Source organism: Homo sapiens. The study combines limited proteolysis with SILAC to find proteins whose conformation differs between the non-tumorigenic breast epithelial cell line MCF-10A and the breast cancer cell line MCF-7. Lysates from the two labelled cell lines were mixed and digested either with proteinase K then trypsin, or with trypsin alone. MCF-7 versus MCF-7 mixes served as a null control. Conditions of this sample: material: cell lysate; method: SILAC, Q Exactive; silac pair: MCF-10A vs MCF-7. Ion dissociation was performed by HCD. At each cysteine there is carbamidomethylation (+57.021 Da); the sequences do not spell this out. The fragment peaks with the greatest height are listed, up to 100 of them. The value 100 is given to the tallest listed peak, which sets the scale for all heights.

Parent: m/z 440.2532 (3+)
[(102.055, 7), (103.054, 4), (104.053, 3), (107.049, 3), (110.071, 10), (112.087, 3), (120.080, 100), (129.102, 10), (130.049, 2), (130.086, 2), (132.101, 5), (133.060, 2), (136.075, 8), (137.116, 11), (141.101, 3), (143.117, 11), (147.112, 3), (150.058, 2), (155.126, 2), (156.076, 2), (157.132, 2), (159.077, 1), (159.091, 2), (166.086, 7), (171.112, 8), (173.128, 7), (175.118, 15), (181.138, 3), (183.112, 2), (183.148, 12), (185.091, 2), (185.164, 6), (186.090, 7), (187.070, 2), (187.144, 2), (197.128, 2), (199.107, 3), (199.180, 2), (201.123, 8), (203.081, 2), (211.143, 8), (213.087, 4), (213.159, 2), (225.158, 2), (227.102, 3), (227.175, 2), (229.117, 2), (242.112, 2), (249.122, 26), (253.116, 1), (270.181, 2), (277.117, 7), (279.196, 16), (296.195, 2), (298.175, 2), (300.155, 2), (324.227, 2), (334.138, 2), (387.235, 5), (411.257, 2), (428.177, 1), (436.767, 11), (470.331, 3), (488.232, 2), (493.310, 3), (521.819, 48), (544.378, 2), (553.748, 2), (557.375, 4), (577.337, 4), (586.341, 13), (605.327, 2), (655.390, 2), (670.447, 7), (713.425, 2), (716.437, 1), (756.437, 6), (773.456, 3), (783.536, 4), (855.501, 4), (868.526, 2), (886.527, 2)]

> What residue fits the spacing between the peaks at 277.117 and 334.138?
Peak-to-peak difference 57.021; matches glycine (G), residue mass 57.021.

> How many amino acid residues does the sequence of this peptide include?
It has 11 residues.

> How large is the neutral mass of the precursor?
Evaluating 3 × (m/z − 1.00728) gives 1317.738 Da.

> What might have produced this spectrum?
FEGIVTDLIRR
Estimated probability: 99%

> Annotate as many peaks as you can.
{"Imm-F": 120.080, "y9²⁺": 521.819, "a2": 249.122, "y4²⁺": 279.196, "y1": 175.118, "y10²⁺": 586.341, "int. GI-CO": 143.117, "y7²⁺": 436.767, "int. GI": 171.112, "int. VT": 201.123, "int. VT-CO": 173.128, "b2": 277.117, "Imm-E": 102.055, "y6-NH3": 756.437, "int. IV-CO": 185.164, "y6²⁺": 387.235, "y10-H2O²⁺": 577.337, "y7-NH3": 855.501, "Imm-R-NH3": 112.087, "y6": 773.456, "y8²⁺": 493.310, "y5-NH3": 655.390, "int. EG": 187.070, "int. LI": 227.175, "int. DL": 229.117, "int. VT-H2O": 183.112, "int. LI-CO": 199.180, "int. IV": 213.159, "b3": 334.138, "int. GIV": 270.181, "int. EGI": 300.155, "int. EG-CO": 159.077}